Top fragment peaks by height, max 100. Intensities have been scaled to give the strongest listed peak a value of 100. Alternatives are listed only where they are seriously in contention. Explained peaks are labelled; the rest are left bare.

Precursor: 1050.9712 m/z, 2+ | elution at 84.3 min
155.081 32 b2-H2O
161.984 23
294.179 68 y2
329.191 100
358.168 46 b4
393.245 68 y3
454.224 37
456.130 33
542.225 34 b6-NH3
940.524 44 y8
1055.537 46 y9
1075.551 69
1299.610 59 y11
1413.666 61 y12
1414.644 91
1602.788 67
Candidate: ATANSNENDEDYDGLVVFK
Certainty: probable, 90%
Calculated mass: 2099.9284 Da
Matched intensity: 52%
Bond coverage: 7 of 18
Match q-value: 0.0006
Measured neutral mass: 2099.928 Da
Residues whose order the peaks leave open: A1-N4, S5-E7, D9-E10, Y12-V16, F18-K19

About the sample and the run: Recorded for this sample: organism: bacterioplankton community (unclassified bacteria); material: seawater, 0.2-3 µm filter fraction (free-living bacteria); setting: coastal North Sea, 1 m depth, spring phytoplankton bloom; time: sampling day 7; time of day: 9 pm (late); fraction: gel slice 20. The protease used was trypsin. MS2 spectra: HCD, acquired on Q Exactive.